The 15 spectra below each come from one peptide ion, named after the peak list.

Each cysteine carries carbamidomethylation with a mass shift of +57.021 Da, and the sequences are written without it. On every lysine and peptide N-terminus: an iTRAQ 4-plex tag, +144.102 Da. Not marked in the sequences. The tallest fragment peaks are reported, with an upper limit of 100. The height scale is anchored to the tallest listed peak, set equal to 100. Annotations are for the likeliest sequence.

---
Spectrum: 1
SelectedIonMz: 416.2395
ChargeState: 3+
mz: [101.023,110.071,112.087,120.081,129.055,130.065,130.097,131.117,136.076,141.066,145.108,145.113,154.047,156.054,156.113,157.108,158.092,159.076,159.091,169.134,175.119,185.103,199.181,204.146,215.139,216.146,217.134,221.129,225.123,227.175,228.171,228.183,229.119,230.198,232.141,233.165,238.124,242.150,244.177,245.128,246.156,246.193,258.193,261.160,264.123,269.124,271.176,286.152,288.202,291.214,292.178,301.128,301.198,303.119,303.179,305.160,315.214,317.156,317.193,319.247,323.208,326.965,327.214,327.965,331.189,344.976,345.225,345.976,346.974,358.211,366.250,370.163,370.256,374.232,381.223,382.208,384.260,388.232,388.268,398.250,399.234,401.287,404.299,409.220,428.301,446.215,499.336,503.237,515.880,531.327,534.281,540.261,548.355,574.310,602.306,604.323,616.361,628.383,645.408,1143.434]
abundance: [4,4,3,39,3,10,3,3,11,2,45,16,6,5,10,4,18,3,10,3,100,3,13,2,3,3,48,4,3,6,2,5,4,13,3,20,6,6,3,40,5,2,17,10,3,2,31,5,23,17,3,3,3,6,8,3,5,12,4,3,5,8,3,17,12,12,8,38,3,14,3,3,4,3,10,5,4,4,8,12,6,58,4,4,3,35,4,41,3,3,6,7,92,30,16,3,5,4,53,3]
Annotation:
112.09  imm R-NH3
120.08  imm F
145.11  whole tag
157.11  y1-H2O
158.09  y1-NH3
159.09  imm W
175.12  y1
199.18  int IL-CO
217.13  int PF-CO
227.18  int IL
233.17  int FI-CO
245.13  int PF
261.16  int FI
271.18  y2-NH3
288.20  y2
323.21  y5²⁺
331.19  b1
358.21  int PFI
384.26  y3-NH3
401.29  y3
446.22  b2
503.24  b3
531.33  y4-NH3
548.36  y4
574.31  a4
602.31  b4
628.38  y5-NH3
645.41  y5
ID: WDGVPFILR
Conf.: 99%

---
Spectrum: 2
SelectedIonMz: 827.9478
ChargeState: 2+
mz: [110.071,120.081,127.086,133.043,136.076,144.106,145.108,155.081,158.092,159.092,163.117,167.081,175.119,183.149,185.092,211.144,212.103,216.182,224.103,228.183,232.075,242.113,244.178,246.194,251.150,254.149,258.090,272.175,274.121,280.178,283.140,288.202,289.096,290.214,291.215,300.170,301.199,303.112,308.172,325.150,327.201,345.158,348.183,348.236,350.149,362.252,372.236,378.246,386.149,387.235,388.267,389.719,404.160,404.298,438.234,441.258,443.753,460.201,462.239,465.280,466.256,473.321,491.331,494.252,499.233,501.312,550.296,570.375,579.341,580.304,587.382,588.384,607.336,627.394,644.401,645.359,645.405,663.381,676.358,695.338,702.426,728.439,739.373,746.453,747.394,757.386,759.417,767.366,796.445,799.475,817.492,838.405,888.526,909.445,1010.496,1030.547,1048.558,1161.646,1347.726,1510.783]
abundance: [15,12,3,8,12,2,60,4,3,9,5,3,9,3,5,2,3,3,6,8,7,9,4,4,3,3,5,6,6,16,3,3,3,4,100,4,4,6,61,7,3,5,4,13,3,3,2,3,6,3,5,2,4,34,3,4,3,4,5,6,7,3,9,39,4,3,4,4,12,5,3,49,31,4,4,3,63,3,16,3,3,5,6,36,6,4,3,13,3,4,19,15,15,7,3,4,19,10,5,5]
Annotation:
127.09  int GP-CO
133.04  imm C(cam)
136.08  imm Y
145.11  whole tag
155.08  int GP
159.09  imm W
167.08  int PS-H2O
185.09  int PS
224.10  int GPS-H2O
232.08  int CA
242.11  int GPS
272.18  int WL-CO
274.12  int LC
280.18  a1
291.22  y1
300.17  int WL
303.11  int CAA
308.17  b1
345.16  int LCA
404.16  int CAAT
404.30  y2
460.20  int WLC
466.26  a2
473.32  y3-H2O
491.33  y3
494.25  b2
570.38  y4-H2O
579.34  a3
588.38  y4
607.34  b3
627.39  y5-H2O
645.41  y5
728.44  y6-H2O
739.37  a4
746.45  y6
767.37  b4
799.48  y7-H2O
817.49  y7
838.41  b5
888.53  y8
909.45  b6
1010.50  b7
1030.55  y9-H2O
1048.56  y9
1161.65  y10
1347.73  y11
ID: YWLCAATGPSIK
Conf.: 99%

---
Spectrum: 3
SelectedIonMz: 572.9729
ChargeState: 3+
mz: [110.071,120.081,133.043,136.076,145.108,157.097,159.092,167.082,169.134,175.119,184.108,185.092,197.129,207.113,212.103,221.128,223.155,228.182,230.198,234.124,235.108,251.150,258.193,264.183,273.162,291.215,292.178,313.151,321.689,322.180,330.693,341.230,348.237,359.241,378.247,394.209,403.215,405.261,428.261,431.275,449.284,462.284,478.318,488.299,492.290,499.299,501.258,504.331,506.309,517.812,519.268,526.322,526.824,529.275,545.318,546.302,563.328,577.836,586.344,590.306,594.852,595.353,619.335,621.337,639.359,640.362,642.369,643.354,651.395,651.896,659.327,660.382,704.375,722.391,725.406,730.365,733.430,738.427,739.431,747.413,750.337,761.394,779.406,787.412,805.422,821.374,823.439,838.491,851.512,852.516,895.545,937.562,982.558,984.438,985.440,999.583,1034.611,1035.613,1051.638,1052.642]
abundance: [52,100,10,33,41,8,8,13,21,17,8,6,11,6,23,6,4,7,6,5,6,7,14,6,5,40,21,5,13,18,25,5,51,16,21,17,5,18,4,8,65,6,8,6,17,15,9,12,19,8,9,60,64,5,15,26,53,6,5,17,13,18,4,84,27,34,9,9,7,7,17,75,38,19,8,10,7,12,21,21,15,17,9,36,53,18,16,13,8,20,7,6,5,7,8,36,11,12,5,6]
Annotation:
120.08  imm F
145.11  whole tag
157.10  int SP-CO
167.08  int SP-H2O
184.11  int PN-CO
185.09  int SP
207.11  int FS-CO
212.10  int PN
230.20  a1
235.11  int FS
258.19  b1
273.16  y4-H2O²⁺
291.22  y1
313.15  int PNT
321.69  y5-H2O²⁺
322.18  y5-NH3²⁺
330.69  y5²⁺
341.23  b2-H2O
348.24  y2
359.24  b2
431.28  y3-H2O
449.28  y3
478.32  a3
488.30  b3-H2O
506.31  b3
545.32  y4-H2O
546.30  y4-NH3
563.33  y4
621.34  b4
642.37  y5-H2O
643.35  y5-NH3
660.38  y5
704.38  b5-H2O
722.39  b5
730.37  y12²⁺
747.41  y6
805.42  b6-H2O
823.44  b6
ID: LTFDTTFSPNTGK
Conf.: 99%

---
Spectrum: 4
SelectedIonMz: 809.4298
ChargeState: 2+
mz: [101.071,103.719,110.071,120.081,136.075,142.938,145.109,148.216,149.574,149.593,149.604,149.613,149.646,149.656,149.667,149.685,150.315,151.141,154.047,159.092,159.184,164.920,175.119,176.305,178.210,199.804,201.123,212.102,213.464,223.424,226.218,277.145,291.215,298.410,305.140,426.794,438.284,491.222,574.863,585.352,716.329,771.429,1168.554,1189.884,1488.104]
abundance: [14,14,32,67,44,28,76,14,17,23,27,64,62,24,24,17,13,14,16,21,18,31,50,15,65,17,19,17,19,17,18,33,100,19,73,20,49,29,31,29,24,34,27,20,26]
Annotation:
120.08  imm F
145.11  whole tag
159.09  imm W
277.15  a1
291.22  y1
305.14  b1
438.28  y2
491.22  b2
585.35  y3
716.33  b5-H2O
771.43  y4
ID: CWVGSLWFFK
Conf.: 99%

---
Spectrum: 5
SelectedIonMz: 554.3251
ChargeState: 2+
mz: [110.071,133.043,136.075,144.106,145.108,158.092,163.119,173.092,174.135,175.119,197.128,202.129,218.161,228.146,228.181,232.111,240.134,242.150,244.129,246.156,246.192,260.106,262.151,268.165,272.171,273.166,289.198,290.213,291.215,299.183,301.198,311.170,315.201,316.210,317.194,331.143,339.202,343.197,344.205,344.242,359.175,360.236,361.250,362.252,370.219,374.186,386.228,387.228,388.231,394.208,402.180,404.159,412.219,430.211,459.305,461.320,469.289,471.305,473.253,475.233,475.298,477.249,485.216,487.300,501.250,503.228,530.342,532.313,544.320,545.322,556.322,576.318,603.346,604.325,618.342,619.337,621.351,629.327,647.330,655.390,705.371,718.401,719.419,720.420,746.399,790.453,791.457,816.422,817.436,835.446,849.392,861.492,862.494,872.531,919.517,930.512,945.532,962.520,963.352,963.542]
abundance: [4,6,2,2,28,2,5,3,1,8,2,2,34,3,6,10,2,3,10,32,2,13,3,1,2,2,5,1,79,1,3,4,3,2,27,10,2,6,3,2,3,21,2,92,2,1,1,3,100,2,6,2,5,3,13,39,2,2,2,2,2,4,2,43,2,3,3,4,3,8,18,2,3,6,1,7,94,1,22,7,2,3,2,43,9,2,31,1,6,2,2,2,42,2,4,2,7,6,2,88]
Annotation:
133.04  imm C(cam)
145.11  whole tag
218.16  a1
232.11  int VC-CO
242.15  int AAV
246.16  b1
260.11  int VC
289.20  a2
291.22  y1
299.18  b2-H2O
317.19  b2
331.14  int AVC
344.24  y2-H2O
359.18  int VCV
360.24  a3
362.25  y2
370.22  b3-H2O
388.23  b3
402.18  int AAVC
430.21  int AVCV
459.31  a4
461.32  y3
469.29  b4-H2O
487.30  b4
545.32  prec-H2O²⁺
604.33  y4-NH3
619.34  a5
621.35  y4
647.33  b5
718.40  a6
720.42  y5
746.40  b6
791.46  y6
817.44  b7
862.49  y7
ID: TAAVCVAK
Conf.: 99%

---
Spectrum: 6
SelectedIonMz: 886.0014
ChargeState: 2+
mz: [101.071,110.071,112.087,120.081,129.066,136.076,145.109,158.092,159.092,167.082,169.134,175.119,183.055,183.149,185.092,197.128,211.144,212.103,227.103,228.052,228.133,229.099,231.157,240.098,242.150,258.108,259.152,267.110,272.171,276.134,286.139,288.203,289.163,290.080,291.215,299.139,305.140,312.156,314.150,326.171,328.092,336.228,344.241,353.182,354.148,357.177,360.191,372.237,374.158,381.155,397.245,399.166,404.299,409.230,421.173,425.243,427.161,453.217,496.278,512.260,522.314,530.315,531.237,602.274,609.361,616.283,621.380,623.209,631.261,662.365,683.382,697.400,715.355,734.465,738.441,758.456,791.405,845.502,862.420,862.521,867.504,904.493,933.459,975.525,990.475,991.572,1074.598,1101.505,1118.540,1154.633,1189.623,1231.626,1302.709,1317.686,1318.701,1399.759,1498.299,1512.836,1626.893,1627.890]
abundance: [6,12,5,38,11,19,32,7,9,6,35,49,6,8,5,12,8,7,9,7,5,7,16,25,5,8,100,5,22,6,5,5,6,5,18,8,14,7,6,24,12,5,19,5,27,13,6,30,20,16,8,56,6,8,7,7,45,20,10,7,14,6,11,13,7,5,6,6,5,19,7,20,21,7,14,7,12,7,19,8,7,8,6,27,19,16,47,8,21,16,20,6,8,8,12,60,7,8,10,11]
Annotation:
112.09  imm R-NH3
145.11  whole tag
158.09  y1-NH3
175.12  y1
231.16  a1
259.15  b1
286.14  int DVA
288.20  y2
326.17  int PLD
344.24  a2
372.24  b2
496.28  int PLDVA
609.36  int PLDVAI
662.37  y5
697.40  b5
791.41  y6
867.50  b7
904.49  y7
975.53  y8
1074.60  y9
1189.62  y10
1302.71  y11
1399.76  y12
1512.84  y13
ID: NLPLDVAIECLTLR
Conf.: 99%

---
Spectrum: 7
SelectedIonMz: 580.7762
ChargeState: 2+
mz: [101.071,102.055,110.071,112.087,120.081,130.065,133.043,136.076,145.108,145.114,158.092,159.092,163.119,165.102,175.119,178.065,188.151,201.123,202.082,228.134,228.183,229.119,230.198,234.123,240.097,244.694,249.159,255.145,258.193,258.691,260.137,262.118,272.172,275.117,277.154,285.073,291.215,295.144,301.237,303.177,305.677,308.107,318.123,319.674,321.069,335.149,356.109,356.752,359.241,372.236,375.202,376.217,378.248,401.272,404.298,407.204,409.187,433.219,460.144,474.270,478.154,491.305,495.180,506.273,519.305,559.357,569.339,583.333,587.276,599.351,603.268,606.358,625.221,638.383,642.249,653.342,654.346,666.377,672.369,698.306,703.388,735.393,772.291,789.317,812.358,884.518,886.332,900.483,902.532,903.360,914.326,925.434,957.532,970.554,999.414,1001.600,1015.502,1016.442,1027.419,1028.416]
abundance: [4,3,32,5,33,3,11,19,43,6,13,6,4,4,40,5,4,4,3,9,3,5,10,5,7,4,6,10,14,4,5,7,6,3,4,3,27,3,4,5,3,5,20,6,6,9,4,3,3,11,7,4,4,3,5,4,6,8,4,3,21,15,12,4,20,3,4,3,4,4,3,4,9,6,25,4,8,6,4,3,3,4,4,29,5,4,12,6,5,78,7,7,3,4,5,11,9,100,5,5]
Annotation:
112.09  imm R-NH3
120.08  imm F
133.04  imm C(cam)
145.11  whole tag
158.09  y1-NH3
175.12  y1
230.20  a1
258.19  b1
318.12  y2-NH3
335.15  y2
372.24  b2
409.19  int NFF
478.15  y3-NH3
491.31  a3
495.18  y3
519.31  b3
625.22  y4-NH3
638.38  a4
642.25  y4
666.38  b4
772.29  y5-NH3
789.32  y5
886.33  y6-NH3
903.36  y6
ID: LNFFCCR
Conf.: 99%

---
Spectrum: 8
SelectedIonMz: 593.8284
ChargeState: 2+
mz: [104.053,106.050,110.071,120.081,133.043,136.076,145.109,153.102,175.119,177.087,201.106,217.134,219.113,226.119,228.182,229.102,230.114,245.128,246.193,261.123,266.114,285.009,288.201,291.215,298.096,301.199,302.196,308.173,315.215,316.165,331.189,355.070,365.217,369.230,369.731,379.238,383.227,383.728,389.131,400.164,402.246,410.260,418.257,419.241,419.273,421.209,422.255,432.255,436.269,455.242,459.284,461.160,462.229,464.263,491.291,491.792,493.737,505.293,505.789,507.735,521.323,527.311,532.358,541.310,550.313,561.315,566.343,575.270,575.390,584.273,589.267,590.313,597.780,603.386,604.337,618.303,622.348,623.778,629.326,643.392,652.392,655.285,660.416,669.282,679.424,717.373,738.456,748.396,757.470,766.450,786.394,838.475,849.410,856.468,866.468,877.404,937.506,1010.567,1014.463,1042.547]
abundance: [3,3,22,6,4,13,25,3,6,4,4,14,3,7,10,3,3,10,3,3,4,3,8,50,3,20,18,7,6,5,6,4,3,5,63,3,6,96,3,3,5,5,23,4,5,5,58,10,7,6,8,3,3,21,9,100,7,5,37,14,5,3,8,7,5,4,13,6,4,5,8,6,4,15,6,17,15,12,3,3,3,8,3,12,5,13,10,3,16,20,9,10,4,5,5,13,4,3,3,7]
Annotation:
106.05  y1
120.08  imm F
136.08  imm Y
145.11  whole tag
177.09  y2
331.19  b1
421.21  y4
432.26  b4²⁺
505.79  b5²⁺
541.31  b6²⁺
575.39  a2
584.27  y5
603.39  b2
738.46  a3
766.45  b3
856.47  y6
1010.57  b5
ID: WKYPFAS
Conf.: 90%

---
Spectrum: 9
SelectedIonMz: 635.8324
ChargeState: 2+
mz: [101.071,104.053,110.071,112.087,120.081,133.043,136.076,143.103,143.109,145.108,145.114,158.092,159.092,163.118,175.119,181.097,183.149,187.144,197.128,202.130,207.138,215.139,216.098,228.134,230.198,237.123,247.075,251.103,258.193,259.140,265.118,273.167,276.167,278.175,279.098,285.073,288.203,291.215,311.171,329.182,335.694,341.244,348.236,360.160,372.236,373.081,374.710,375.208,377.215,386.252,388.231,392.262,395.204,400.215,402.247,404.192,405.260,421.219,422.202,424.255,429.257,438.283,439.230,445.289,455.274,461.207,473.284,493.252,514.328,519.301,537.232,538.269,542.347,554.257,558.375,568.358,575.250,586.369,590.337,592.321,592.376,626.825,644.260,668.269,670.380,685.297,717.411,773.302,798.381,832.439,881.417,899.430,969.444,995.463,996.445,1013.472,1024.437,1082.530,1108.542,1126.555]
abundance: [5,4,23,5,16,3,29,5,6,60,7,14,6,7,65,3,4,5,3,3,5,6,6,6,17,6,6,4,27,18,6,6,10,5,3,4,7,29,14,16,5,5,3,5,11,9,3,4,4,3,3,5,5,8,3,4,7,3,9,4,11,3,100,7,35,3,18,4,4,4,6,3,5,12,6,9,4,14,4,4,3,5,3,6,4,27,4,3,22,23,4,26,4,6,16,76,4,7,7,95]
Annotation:
104.05  imm M
112.09  imm R-NH3
136.08  imm Y
145.11  whole tag
158.09  y1-NH3
175.12  y1
187.14  int TI-CO
197.13  int TI-H2O
215.14  int TI
216.10  int NT
230.20  a1
237.12  int YT-CO
247.08  int MD
251.10  int DY-CO
258.19  b1
259.14  y2-NH3
265.12  int YT
276.17  y2
279.10  int DY
311.17  int NTI-H2O
329.18  int NTI
360.16  int IMD
372.24  b2
421.22  y3-H2O
422.20  y3-NH3
439.23  y3
445.29  a3
455.27  b3-H2O
461.21  int TIMD
473.28  b3
537.23  y4-NH3
554.26  y4
558.38  a4
568.36  b4-H2O
586.37  b4
626.83  prec-H2O²⁺
668.27  y5-NH3
685.30  y5
717.41  b5
798.38  y6
832.44  b6
881.42  y7-H2O
899.43  y7
995.46  y8-H2O
996.45  y8-NH3
1013.47  y8
ID: LNTIMDYTR
Conf.: 99%

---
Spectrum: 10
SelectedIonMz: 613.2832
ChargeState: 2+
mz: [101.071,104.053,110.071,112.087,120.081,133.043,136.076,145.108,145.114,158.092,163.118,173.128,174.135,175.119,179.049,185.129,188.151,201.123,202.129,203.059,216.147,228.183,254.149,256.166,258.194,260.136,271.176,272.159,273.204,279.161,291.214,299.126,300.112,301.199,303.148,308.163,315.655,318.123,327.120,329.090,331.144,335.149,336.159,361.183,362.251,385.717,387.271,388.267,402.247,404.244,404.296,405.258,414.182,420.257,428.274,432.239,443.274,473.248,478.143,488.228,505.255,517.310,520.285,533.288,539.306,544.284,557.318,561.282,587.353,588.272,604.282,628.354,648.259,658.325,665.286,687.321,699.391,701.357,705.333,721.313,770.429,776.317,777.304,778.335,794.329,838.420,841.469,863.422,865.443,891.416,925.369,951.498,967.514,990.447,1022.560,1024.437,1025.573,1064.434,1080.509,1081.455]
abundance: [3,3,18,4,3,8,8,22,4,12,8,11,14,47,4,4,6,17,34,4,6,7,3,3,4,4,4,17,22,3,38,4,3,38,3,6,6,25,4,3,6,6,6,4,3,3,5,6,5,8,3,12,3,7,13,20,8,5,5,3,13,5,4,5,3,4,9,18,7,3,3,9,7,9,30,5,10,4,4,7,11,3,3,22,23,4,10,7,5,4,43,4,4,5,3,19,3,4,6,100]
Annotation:
104.05  imm M
112.09  imm R-NH3
133.04  imm C(cam)
145.11  whole tag
158.09  y1-NH3
174.14  a1
175.12  y1
202.13  b1
273.20  a2
301.20  b2
318.12  y2-NH3
331.14  int CGI
335.15  y2
404.24  a3
432.24  b3
478.14  int MECG
488.23  y4-NH3
505.26  y4
533.29  a4
561.28  b4
604.28  prec-H2O²⁺
648.26  y5-NH3
665.29  y5
721.31  b5
776.32  y6-H2O
777.30  y6-NH3
778.34  b6
794.33  y6
863.42  a7
891.42  b7
925.37  y7
1024.44  y8
ID: GVMECGICR
Conf.: 99%

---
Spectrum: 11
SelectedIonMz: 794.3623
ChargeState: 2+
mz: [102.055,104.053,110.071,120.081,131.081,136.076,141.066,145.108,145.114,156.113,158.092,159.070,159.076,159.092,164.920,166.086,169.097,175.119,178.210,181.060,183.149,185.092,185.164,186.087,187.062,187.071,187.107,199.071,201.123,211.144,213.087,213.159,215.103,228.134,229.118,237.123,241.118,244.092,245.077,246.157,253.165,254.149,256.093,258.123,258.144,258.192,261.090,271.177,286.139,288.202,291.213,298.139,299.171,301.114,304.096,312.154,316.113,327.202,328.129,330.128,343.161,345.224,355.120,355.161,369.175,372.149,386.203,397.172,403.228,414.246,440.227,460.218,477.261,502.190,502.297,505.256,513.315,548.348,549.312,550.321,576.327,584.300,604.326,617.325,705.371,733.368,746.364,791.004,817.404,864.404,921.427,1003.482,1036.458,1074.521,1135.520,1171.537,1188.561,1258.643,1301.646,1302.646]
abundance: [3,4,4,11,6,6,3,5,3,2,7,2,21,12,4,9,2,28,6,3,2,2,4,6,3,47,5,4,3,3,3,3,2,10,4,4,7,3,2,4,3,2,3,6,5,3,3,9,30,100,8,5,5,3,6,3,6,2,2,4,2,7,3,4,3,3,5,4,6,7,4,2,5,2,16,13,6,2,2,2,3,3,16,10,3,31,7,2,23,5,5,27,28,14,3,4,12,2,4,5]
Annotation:
102.06  imm E
104.05  imm M
120.08  imm F
145.11  whole tag
166.09  y1
237.12  y2
246.16  b1
345.22  b2
477.26  a3
505.26  b3
576.33  a4
604.33  b4
705.37  a5
733.37  b5
864.40  b6
921.43  b7
1036.46  b8
1135.52  b9
ID: TVCVEMGDVESAF
Conf.: 99%

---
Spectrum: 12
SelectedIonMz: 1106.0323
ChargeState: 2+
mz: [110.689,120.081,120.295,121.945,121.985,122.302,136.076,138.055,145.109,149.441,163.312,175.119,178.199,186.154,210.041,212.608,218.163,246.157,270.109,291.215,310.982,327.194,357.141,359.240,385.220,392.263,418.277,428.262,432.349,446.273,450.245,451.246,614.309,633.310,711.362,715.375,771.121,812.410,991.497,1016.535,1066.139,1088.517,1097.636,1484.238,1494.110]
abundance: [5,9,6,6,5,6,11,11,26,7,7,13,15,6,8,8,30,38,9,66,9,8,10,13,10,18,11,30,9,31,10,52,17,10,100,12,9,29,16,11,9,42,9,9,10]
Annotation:
120.08  imm F
136.08  imm Y
145.11  whole tag
218.16  a1
246.16  b1
270.11  int PGD
291.22  y1
357.14  int SPGD
359.24  b2
418.28  a3
428.26  b3-H2O
446.27  b3
451.25  y2
614.31  y3
711.36  y4
715.38  b6
812.41  y5
ID: TLSPGDSFSTFDTPYCK
Conf.: 99%

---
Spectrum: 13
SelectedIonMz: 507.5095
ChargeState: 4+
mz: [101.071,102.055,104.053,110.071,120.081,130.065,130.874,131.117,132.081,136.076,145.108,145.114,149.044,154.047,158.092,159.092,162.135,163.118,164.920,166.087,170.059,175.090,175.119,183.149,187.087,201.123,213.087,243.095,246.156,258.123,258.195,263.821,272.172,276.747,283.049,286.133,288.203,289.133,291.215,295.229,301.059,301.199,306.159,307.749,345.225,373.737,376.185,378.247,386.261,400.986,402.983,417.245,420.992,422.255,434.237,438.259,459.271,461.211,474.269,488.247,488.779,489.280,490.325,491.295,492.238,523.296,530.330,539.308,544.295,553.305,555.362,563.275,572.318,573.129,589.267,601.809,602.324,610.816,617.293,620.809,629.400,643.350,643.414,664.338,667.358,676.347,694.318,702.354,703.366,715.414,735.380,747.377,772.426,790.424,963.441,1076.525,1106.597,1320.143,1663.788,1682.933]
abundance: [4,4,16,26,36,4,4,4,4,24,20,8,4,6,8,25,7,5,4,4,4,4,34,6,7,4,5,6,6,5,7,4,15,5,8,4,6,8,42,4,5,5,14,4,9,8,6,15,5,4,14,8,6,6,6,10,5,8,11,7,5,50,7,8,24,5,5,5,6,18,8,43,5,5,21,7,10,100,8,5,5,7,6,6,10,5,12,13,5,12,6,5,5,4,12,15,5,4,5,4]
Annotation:
102.06  imm E
104.05  imm M
145.11  whole tag
158.09  y1-NH3
159.09  imm W
175.12  y1
258.20  b1
289.13  y2-NH3
306.16  y2
345.23  b2
373.74  b4²⁺
438.26  b5²⁺
474.27  b3
488.78  b6²⁺
489.28  int SEK
492.24  y3
544.30  b7-H2O²⁺
553.31  b7²⁺
563.28  y4
601.81  b8-H2O²⁺
610.82  b8²⁺
667.36  b9²⁺
676.35  prec³⁺
694.32  y5
ID: LSEKETEDLMAWMR
Conf.: 99%

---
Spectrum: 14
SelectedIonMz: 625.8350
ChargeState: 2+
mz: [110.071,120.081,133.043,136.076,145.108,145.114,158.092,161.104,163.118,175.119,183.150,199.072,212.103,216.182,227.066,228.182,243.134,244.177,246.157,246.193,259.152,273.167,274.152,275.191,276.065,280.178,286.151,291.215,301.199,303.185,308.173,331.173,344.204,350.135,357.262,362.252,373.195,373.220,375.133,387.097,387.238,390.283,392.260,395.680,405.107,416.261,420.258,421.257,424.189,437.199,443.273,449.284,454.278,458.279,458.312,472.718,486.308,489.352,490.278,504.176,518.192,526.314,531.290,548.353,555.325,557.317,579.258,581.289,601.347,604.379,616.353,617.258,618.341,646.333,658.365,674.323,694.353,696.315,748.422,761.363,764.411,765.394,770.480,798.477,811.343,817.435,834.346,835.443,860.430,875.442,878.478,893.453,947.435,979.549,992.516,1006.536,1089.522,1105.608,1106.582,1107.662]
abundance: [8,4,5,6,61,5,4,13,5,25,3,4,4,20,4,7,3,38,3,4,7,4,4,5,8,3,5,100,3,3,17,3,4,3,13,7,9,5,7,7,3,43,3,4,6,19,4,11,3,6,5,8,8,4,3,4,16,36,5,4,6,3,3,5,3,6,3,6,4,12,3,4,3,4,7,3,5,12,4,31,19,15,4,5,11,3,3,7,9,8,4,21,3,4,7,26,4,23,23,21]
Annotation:
136.08  imm Y
145.11  whole tag
158.09  y1-NH3
175.12  y1
259.15  b1
286.15  y2-NH3
373.20  b2
416.26  y3
531.29  y4
557.32  b4
694.35  y5
765.39  y6
878.48  y7
992.52  y8
ID: NNIAYDIQR
Conf.: 90%

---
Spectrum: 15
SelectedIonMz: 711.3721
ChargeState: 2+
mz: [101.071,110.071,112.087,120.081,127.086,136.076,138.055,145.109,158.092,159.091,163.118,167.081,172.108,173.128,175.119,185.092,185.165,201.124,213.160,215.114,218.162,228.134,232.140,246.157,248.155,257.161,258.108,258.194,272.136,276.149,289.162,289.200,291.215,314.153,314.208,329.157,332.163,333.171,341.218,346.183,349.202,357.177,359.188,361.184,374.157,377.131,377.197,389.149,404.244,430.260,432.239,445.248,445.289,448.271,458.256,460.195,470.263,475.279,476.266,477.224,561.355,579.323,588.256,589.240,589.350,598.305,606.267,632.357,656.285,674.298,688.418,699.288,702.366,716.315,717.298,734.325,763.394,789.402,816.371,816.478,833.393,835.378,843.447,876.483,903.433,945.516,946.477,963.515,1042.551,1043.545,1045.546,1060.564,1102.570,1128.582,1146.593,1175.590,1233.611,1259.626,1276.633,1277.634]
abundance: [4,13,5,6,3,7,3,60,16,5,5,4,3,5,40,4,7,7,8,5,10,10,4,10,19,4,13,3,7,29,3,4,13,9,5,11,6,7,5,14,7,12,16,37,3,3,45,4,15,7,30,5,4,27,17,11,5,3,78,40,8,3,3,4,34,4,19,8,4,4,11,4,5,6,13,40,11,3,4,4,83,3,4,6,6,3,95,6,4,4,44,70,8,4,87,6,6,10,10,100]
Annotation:
101.07  imm Q
112.09  imm R-NH3
145.11  whole tag
158.09  y1-NH3
173.13  int TV-CO
175.12  y1
185.17  int VI-CO
201.12  int TV
213.16  int VI
215.11  y2-NH3
228.13  int VQ
232.14  y2
248.16  a1
258.11  int QE
272.14  y3-NH3
276.15  b1
289.16  y3
314.21  int TVI
329.16  y4-NH3
341.22  int IVQ
346.18  y4
349.20  a2
357.18  int VQE
359.19  b2-H2O
377.20  b2
389.15  int QEM
448.27  a3
458.26  b3-H2O
460.20  y5-NH3
470.26  int IVQE
476.27  b3
477.22  y5
561.36  a4
588.26  y6-H2O
589.24  y6-NH3
589.35  b4
606.27  y6
688.42  b5
702.37  prec-H2O²⁺
716.32  y7-H2O
717.30  y7-NH3
734.33  y7
816.37  y8-NH3
816.48  b6
833.39  y8
945.52  b7
946.48  y9
1045.55  y10
1128.58  y11-H2O
1146.59  y11
ID: MTVIVQEMGGGR
Conf.: 99%

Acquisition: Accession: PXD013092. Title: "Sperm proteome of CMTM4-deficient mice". Sample from Mus musculus. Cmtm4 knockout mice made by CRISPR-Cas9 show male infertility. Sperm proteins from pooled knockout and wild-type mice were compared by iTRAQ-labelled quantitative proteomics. Sample conditions: material: sperm; itraq mix: Cmtm4 knockout and wild type. The proteins underwent trypsin digestion. The instrument was Q Exactive.